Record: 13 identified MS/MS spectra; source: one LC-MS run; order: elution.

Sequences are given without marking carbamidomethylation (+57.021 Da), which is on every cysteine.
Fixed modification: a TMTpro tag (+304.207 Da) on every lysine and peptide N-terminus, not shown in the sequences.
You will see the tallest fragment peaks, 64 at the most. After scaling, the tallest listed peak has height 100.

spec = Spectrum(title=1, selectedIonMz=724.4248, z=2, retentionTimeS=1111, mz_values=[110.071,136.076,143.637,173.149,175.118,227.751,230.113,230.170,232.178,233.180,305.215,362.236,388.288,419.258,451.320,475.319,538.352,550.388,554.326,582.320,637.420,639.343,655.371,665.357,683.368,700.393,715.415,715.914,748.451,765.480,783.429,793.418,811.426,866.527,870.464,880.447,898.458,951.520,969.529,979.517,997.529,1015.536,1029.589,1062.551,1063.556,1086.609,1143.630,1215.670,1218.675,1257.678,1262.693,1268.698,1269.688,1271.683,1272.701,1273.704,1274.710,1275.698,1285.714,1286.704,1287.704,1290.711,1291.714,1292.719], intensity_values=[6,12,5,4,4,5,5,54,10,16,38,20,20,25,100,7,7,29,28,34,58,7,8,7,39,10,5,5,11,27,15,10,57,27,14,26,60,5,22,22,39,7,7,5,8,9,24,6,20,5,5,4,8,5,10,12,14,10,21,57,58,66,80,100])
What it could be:
1. GGYTQSVK, probability 99%
Fragment assignments: 136.076: Y immonium; 230.113: internal TQ; 305.215: whole tag; 362.236: b1; 419.258: b2; 451.320: y1; 550.388: y2; 554.326: a3; 582.320: b3; 637.420: y3; 655.371: a4; 665.357: b4-H2O; 683.368: b4; 715.415: precursor-H2O++; 715.914: precursor-NH3++; 748.451: y4-NH3; 765.480: y4; 783.429: a5; 793.418: b5-H2O; 811.426: b5; 866.527: y5; 870.464: a6; 880.447: b6-H2O; 898.458: b6; 969.529: a7; 979.517: b7-H2O; 997.529: b7; 1029.589: y6; 1086.609: y7

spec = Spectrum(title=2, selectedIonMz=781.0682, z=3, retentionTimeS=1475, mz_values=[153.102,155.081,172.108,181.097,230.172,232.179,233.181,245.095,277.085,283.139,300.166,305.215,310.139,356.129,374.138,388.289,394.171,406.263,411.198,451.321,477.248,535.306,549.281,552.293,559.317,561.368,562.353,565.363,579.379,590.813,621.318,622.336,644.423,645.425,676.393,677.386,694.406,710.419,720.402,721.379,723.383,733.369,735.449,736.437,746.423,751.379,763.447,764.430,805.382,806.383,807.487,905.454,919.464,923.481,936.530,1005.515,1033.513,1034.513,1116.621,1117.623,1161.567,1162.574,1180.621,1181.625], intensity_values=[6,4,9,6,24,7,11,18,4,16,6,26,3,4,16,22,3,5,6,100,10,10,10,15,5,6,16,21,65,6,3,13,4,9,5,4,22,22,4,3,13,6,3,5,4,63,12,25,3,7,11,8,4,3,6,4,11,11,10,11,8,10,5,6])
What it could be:
1. TESEPGQQPM(+15.99)ELENK, probability 99%
Fragment assignments: 283.139: internal PGQ; 305.215: whole tag; 356.129: internal PM(+15.99)E-H2O; 374.138: internal PM(+15.99)E; 406.263: b1; 411.198: internal PGQQ; 451.321: y1; 535.306: b2; 565.363: y2; 590.813: y7++; 622.336: b3; 676.393: y3-H2O; 677.386: y3-NH3; 694.406: y3; 723.383: a4; 733.369: b4-H2O; 751.379: b4; 807.487: y4; 905.454: b6; 936.530: y5; 1005.515: a7; 1033.513: b7; 1034.513: b7 13C; 1116.621: y7-CH4SO; 1117.623: y7-CH4SO 13C; 1161.567: b8; 1162.574: b8 13C; 1180.621: y7; 1181.625: y7 13C

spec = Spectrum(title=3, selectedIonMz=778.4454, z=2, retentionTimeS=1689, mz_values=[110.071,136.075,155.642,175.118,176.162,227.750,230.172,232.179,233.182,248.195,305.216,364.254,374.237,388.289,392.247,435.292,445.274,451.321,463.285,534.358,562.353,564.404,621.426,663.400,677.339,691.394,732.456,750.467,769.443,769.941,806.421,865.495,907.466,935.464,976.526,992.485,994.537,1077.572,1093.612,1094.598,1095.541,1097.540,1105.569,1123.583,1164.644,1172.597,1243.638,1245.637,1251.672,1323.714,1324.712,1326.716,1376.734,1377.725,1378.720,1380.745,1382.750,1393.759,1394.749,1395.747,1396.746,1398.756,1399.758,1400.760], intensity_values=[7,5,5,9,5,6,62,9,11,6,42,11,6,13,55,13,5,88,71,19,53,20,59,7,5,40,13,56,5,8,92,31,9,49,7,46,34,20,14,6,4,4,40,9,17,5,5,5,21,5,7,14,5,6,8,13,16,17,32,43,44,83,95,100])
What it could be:
1. SAVEDEGLK, probability 99%
Fragment assignments: 305.216: whole tag; 364.254: a1; 392.247: b1; 435.292: a2; 445.274: b2-H2O; 451.321: y1; 463.285: b2; 534.358: a3; 562.353: b3; 564.404: y2; 621.426: y3; 663.400: a4; 691.394: b4; 732.456: y4-H2O; 750.467: y4; 769.443: precursor-H2O++; 769.941: precursor-H2O++ 13C; 806.421: b5; 865.495: y5; 907.466: a6; 935.464: b6; 976.526: y6-H2O; 992.485: b7; 994.537: y6; 1077.572: a8; 1093.612: y7; 1105.569: b8; 1164.644: y8

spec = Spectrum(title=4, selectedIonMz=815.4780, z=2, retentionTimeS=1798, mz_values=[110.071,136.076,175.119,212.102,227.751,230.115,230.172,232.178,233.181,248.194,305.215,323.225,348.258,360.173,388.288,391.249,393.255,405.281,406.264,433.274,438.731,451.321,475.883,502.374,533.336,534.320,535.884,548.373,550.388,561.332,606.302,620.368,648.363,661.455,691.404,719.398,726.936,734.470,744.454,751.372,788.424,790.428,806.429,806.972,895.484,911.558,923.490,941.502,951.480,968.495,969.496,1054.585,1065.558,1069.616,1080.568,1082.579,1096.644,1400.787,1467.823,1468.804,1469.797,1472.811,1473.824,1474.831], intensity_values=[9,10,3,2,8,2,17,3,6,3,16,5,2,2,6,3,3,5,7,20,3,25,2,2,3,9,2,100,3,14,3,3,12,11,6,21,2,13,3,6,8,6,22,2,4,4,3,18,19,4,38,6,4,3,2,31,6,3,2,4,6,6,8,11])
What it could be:
1. QQSASYIPK, probability 99%
Fragment assignments: 136.076: Y immonium; 305.215: whole tag; 405.281: a1; 433.274: b1; 451.321: y1; 533.336: a2; 548.373: y2; 561.332: b2; 620.368: a3; 648.363: b3; 661.455: y3; 691.404: a4; 719.398: b4; 788.424: b5-H2O; 806.429: b5; 806.972: precursor-NH3++; 911.558: y5; 941.502: a6; 951.480: b6-H2O; 969.496: b6; 1054.585: a7; 1065.558: b7-NH3; 1069.616: y7; 1082.579: b7

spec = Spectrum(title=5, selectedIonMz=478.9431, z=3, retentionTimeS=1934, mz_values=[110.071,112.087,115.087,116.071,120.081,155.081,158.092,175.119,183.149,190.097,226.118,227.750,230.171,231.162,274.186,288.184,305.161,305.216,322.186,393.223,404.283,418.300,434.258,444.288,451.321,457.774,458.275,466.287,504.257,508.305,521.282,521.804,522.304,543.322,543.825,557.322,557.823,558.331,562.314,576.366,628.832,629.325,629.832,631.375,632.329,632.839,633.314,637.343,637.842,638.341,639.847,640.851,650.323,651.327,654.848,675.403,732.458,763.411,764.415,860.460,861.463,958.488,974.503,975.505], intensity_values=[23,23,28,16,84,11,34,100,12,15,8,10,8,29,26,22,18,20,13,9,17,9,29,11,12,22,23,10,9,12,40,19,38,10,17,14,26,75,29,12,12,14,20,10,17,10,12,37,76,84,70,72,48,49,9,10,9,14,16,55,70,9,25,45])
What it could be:
1. RNPLEQAFR, probability 99%
Fragment assignments: 112.087: R-NH3 immonium; 120.081: F immonium; 158.092: y1-NH3; 175.119: y1; 231.162: b1++; 288.184: b2++; 305.161: y2-NH3; 305.216: whole tag; 322.186: y2; 393.223: y3; 457.774: b5++; 458.275: b5++ 13C; 504.257: y4-NH3; 521.282: y4; 521.804: b6++; 557.322: b7++; 558.331: b2-NH3; 650.323: y5; 763.411: y6; 860.460: y7; 974.503: y8

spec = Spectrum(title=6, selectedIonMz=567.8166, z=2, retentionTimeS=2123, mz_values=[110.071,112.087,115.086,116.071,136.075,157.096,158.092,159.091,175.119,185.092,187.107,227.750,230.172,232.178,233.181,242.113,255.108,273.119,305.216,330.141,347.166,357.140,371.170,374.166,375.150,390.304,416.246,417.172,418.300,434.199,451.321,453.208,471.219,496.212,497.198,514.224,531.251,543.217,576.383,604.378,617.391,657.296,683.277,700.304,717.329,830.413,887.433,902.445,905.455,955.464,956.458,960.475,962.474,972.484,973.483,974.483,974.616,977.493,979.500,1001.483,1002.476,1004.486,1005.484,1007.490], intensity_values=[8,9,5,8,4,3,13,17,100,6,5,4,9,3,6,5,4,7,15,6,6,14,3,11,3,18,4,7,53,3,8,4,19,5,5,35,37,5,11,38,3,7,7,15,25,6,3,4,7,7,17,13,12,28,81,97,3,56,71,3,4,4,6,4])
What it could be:
1. LWPSGDR, probability 99%
Fragment assignments: 112.087: R-NH3 immonium; 158.092: y1-NH3; 159.091: W immonium; 175.119: y1; 242.113: internal PSG; 273.119: y2-NH3; 305.216: whole tag; 330.141: y3-NH3; 347.166: y3; 357.140: internal PSGD; 371.170: internal WPS; 390.304: a1; 417.172: y4-NH3; 418.300: b1; 434.199: y4; 514.224: y5-NH3; 531.251: y5; 576.383: a2; 604.378: b2; 700.304: y6-NH3; 717.329: y6

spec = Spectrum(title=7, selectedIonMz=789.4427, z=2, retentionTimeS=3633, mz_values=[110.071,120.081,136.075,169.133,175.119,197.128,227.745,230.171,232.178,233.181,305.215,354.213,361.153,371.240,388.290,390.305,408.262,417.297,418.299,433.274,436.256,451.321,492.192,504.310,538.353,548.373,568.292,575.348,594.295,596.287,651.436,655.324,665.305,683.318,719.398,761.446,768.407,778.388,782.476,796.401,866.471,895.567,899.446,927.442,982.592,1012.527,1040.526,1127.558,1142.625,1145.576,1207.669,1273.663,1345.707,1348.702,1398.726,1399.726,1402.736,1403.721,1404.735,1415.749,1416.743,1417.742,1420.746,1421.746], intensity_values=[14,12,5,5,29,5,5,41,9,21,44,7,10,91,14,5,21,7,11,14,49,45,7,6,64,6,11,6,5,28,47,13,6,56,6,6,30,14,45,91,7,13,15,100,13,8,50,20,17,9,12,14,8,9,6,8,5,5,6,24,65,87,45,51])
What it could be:
1. MCSLMLSK, probability 99%
Fragment assignments: 305.215: whole tag; 361.153: internal CSL; 408.262: a1; 436.256: b1; 451.321: y1; 492.192: internal CSLM; 538.353: y2; 568.292: a2; 596.287: b2; 651.436: y3; 655.324: a3; 665.305: b3-H2O; 683.318: b3; 768.407: a4; 778.388: b4-H2O; 782.476: y4; 796.401: b4; 895.567: y5; 899.446: a5; 927.442: b5; 982.592: y6; 1012.527: a6; 1040.526: b6; 1127.558: b7; 1142.625: y7

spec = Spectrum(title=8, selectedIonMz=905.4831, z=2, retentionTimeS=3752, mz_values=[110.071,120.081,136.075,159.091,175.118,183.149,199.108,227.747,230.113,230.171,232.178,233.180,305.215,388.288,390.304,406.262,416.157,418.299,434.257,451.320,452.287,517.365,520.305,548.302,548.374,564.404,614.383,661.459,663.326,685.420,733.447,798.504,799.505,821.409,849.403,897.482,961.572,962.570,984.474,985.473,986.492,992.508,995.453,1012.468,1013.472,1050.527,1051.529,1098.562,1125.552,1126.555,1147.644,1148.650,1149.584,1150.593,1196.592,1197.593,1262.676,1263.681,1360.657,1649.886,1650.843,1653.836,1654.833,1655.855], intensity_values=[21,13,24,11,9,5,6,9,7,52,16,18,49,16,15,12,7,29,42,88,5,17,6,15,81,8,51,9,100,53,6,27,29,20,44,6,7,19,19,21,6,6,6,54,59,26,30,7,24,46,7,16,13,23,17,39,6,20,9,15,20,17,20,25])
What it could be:
1. ENDWYLAYK, probability 99%
Fragment assignments: 136.075: Y immonium; 159.091: W immonium; 305.215: whole tag; 406.262: a1; 416.157: internal NDW; 434.257: b1; 451.320: y1; 520.305: a2; 548.302: b2; 614.383: y2; 663.326: b3; 685.420: y3; 798.504: y4; 821.409: a4; 849.403: b4; 961.572: y5; 984.474: a5; 985.473: a5 13C; 1012.468: b5; 1013.472: b5 13C; 1125.552: b6; 1147.644: y6; 1196.592: b7; 1262.676: y7

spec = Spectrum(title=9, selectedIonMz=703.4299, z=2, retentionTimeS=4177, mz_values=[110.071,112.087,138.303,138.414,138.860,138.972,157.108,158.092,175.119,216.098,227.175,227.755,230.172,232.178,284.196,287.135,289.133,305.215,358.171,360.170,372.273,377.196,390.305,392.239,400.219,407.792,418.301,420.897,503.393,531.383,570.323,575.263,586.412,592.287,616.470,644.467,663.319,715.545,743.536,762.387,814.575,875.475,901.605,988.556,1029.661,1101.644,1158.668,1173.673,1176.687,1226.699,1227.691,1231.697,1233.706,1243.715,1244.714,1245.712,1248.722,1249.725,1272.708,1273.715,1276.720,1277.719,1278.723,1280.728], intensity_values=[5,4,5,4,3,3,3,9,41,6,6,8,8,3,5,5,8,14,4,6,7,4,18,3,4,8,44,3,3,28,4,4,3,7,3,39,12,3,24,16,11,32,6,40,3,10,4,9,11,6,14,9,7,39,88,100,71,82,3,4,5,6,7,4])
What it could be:
1. LIIVASQAMR, probability 99%
Fragment assignments: 112.087: R-NH3 immonium; 157.108: y1-H2O; 158.092: y1-NH3; 175.119: y1; 284.196: internal IVA; 287.135: internal ASQ; 289.133: y2-NH3; 305.215: whole tag; 358.171: internal ASQA; 360.170: y3-NH3; 377.196: y3; 390.305: a1; 418.301: b1; 503.393: a2; 531.383: b2; 575.263: y5-NH3; 592.287: y5; 616.470: a3; 644.467: b3; 663.319: y6; 743.536: b4; 762.387: y7; 814.575: b5; 875.475: y8; 901.605: b6; 988.556: y9; 1029.661: b7

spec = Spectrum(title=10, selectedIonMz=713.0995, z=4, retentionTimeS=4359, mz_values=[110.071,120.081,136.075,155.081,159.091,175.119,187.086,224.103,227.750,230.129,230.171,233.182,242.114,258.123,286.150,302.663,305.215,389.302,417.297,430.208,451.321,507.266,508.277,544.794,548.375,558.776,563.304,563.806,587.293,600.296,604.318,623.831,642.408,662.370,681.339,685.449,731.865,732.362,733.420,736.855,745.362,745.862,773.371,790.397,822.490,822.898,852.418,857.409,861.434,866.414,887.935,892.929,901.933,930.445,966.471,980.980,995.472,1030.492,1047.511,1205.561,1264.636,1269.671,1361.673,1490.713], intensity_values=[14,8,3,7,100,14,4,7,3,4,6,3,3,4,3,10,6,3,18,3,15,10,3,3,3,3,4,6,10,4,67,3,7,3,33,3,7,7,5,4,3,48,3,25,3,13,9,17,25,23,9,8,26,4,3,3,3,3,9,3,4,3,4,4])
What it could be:
1. GASRPWEGTDEPGSAWAWPGFQR, probability 99%
Fragment assignments: 120.081: F immonium; 155.081: internal PG; 159.091: W immonium; 175.119: y1; 224.103: internal PGS-H2O; 230.129: internal AW-CO; 242.114: internal PGS; 258.123: internal AW; 286.150: y2-NH3; 302.663: y5++; 305.215: whole tag; 430.208: internal PGFQ; 507.266: y4; 544.794: b7++; 587.293: y5-NH3; 604.318: y5; 623.831: b9++; 681.339: b10++; 736.855: b11-H2O++; 745.862: b11++; 773.371: y6-NH3; 790.397: y6; 822.898: b13++; 857.409: b14-H2O++; 861.434: y7; 866.414: b14++; 892.929: b15-H2O++; 901.933: b15++; 1030.492: b17++; 1047.511: y8; 1361.673: b10; 1490.713: b11

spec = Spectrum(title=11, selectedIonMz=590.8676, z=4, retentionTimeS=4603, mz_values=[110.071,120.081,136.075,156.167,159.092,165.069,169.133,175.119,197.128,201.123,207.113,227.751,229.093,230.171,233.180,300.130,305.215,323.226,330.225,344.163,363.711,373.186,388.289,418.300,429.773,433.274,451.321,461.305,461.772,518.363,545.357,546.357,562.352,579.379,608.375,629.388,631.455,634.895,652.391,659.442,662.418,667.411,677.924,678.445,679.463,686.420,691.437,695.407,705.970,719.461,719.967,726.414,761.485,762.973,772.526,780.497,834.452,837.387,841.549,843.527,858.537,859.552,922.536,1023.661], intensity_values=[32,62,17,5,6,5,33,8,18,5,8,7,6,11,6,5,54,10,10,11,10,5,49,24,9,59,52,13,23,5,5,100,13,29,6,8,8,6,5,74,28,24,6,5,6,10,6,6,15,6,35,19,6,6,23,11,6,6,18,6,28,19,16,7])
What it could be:
1. QLLLSFKPVM(+15.99)QK, probability 99%
Fragment assignments: 120.081: F immonium; 169.133: internal PV-CO; 197.128: internal PV; 201.123: internal LS; 305.215: whole tag; 344.163: internal PVM(+15.99); 363.711: y3++; 429.773: y5-CH4SO++; 433.274: b1; 451.321: y1; 461.772: y5++; 518.363: a2; 546.357: b2; 562.352: y2-NH3; 579.379: y2; 659.442: b3; 662.418: y3-CH4SO; 667.411: internal SFK; 677.924: y6++; 719.967: b7++; 726.414: y3; 761.485: y4-CH4SO; 772.526: b4; 780.497: internal LSFK; 841.549: b5-H2O; 858.537: y5-CH4SO; 859.552: b5; 922.536: y5

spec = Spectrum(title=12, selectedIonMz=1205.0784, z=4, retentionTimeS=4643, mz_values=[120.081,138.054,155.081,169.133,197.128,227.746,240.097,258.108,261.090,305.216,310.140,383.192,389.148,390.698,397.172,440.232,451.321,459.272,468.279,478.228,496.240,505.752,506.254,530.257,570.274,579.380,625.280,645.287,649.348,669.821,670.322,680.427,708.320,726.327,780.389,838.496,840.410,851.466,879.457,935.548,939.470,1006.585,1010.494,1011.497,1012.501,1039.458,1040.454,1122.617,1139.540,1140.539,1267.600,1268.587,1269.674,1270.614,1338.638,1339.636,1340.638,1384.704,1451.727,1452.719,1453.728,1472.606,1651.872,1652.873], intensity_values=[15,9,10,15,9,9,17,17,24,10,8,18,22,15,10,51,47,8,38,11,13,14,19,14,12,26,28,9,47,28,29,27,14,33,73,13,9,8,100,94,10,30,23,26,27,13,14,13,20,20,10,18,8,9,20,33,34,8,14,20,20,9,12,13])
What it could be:
1. SQEMVMEQAIPPDSVETPTDSETDGSTPVADFDAPGTTQK, probability 90%
Fragment assignments: 120.081: F immonium; 155.081: internal PG; 169.133: internal PV-CO; 197.128: internal PV; 240.097: internal QE-H2O; 258.108: internal QE; 261.090: internal EM; 305.216: whole tag; 310.140: internal PPD; 383.192: internal PVAD; 389.148: internal QEM; 397.172: internal PPDS; 451.321: y1; 459.272: y6-H2O++; 468.279: y6++; 496.240: internal PPDSV; 579.380: y2; 625.280: internal PPDSVE; 645.287: internal PVADFD; 649.348: b3; 680.427: y3; 780.389: b4; 838.496: y5; 851.466: a5; 879.457: b5; 935.548: y6; 1006.585: y7; 1010.494: b6; 1011.497: b6 13C; 1012.501: b6 13C2; 1139.540: b7; 1140.539: b7 13C; 1267.600: b8; 1338.638: b9; 1451.727: b10; 1452.719: b10 13C; 1453.728: b10 13C2

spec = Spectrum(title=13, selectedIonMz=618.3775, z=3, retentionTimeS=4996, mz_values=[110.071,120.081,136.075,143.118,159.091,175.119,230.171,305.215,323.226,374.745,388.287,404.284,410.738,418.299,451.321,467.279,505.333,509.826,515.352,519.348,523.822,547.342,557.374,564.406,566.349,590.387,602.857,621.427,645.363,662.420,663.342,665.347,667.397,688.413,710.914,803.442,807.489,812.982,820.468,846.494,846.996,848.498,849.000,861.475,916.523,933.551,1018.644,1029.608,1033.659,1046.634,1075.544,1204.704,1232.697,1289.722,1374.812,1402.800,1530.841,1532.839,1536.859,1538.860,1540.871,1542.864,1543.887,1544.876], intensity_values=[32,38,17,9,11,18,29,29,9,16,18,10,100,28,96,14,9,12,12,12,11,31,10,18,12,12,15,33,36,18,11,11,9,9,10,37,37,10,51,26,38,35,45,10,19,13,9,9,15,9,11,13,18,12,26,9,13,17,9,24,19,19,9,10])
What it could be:
1. RSIGTGGIQDLK, probability 90%
Fragment assignments: 305.215: whole tag; 451.321: y1; 467.279: b7++; 523.822: b8++; 564.406: y2; 645.363: b10++; 807.489: y4; 916.523: b7-NH3; 933.551: b7; 1018.644: a8; 1029.608: b8-NH3; 1046.634: b8; 1289.722: b10; 1374.812: y11-H2O; 1402.800: b11

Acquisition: Material from Homo sapiens was analysed. Recorded for this sample: material: cells. Digestion of the proteins employed trypsin. The fragments were produced by HCD.